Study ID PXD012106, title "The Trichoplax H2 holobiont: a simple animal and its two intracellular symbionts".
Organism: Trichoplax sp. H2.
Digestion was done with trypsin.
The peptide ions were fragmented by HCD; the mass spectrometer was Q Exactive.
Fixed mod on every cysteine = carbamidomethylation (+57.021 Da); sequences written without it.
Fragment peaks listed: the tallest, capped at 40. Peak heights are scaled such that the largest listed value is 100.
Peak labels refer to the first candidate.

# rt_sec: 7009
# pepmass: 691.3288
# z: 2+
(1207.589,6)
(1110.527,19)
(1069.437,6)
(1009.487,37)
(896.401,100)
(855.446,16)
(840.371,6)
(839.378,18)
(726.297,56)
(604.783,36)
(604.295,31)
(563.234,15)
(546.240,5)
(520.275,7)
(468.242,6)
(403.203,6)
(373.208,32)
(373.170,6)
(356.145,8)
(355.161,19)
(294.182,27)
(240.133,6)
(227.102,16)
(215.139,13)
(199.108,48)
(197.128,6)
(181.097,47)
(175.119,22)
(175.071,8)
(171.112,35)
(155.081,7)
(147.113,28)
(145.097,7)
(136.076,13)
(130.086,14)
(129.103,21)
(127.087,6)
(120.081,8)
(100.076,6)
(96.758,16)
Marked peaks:
m/z 175.12: y1 +R
m/z 403.20: y3 +NN
m/z 563.23: y4 +C
m/z 726.30: y5 +Y
m/z 839.38: y6 +I
m/z 896.40: y7 +G
m/z 1009.49: y8 +L
m/z 1110.53: y9 +T
m/z 1207.59: y10 +P
m/z 604.30: y10++
m/z 175.07: b2 +SS
m/z 373.17: b4 +PT
m/z 355.16: b4-H2O
m/z 468.24: b5-H2O
m/z 171.11: int. LG
m/z 181.10: int. PT-H2O
m/z 197.13: int. TL-H2O
m/z 199.11: int. PT
m/z 215.14: int. TL
m/z 136.08: imm. Y
Leading candidate: SSPTLGIYCNNR (high)
Formula: C57H92N18O20S; Intensity explained: 65%; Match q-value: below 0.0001; From protein: Cubilin (TRIADDRAFT_53561, B3RPJ1); Protein positions: 1455-1466; Precursor neutral mass: 1380.643 Da; Order not shown by the fragments: none